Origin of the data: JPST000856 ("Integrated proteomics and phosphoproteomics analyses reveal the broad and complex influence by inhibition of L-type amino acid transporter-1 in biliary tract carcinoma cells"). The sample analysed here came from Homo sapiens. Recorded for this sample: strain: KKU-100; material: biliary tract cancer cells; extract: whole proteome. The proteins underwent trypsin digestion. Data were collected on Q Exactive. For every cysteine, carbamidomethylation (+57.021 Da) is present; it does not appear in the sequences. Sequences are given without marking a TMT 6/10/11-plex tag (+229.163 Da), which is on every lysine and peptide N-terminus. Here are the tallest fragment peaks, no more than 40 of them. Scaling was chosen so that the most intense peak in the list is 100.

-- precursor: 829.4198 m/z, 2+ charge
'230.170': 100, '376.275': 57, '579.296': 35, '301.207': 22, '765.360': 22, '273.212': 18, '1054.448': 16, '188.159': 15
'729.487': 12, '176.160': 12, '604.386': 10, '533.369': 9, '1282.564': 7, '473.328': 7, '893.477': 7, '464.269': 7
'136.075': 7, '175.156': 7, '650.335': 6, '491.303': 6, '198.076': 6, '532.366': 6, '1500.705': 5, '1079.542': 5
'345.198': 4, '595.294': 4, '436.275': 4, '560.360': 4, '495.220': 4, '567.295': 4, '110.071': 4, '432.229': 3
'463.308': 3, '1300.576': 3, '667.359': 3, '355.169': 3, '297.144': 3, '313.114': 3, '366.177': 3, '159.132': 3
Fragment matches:
  376.275 y1
  491.303 y2
  604.386 y3
  893.477 y6
  1079.542 y8
  301.207 b1
  464.269 b2
  579.296 b3
  650.335 b4
  765.360 b5
  1054.448 b8
  1282.564 b10
  273.212 a1
  436.275 a2
  136.075 immonium Y
  230.170 tag ion
Call: AYDADSSDIDK
Confidence: secure, 99%
Elemental formula: C65[13C]8H114N14[15N]2O27
Calculated monoisotopic mass: 1656.8248 Da
Precursor mass error: +0.1 ppm
Explained intensity: 72%
Backbone bonds with an ion: 8 of 10
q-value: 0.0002
Organism: Homo sapiens
Precursor neutral mass: 1656.825 Da
Order not fixed by the main ion series: S6-D8